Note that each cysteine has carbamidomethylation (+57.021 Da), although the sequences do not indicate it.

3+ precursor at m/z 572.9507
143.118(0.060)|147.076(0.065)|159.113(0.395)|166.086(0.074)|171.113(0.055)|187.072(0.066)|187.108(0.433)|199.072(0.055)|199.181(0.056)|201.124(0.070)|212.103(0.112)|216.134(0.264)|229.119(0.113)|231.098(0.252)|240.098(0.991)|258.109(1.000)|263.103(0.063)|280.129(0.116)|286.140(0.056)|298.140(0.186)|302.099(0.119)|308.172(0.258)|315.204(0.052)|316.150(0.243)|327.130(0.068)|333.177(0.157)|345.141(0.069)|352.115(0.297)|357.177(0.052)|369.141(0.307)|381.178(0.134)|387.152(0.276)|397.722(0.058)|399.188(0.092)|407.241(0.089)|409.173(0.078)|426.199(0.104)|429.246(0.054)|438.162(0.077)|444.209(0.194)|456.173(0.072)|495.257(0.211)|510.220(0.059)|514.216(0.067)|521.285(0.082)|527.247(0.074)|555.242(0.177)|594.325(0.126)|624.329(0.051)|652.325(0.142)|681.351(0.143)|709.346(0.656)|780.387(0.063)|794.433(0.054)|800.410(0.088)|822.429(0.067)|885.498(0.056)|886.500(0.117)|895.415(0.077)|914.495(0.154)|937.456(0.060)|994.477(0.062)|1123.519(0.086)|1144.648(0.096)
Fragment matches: a2 143.118, y1 166.086, b2 171.113, y2-NH3 263.103, y2 280.129, internal GID 286.140, internal EVS-H2O 298.140, internal DGE 302.099, b3 308.172, internal VSK 315.204, internal EVS 316.150, b4 407.241, internal VSKN 429.246, y4 495.257, b6 521.285, y5 594.325, a7 624.329, b7 652.325, a8 681.351, b8 709.346, y7 780.387, a9 794.433, b9 822.429, y8 895.415, b10 937.456, b11 994.477, b12 1123.519
Peptide call: LGHVGGMGIDGEVSKNF
Estimated confidence: 0.99
Modifications: none
Chemical formula: C74H117N21O24S
Error: +0.1 ppm
Bond coverage: 13 of 16
Protein: Dihydrolipoyl dehydrogenase, mitochondrial (dld-1, O17953)
Protein's organism: Caenorhabditis elegans
Stretches of unproven order: L1-G2, S14-K15

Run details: Organism(s): Caenorhabditis elegans. Sample details: strain: syp-4::ha(ie29); gfp::cosa-1(meIs8); genotype: HA-tagged SYP-4, GFP-tagged COSA-1; material: meiotic nuclei from germline; time: young adult (48 hours after L1); medium: peptone-enriched nematode growth medium with E. coli OP50; treatment: bait: anti-HA antibody (SYP-4::HA); extract: anti-HA immunoprecipitation, in-gel digestion. The proteins were cleaved with chymotrypsin.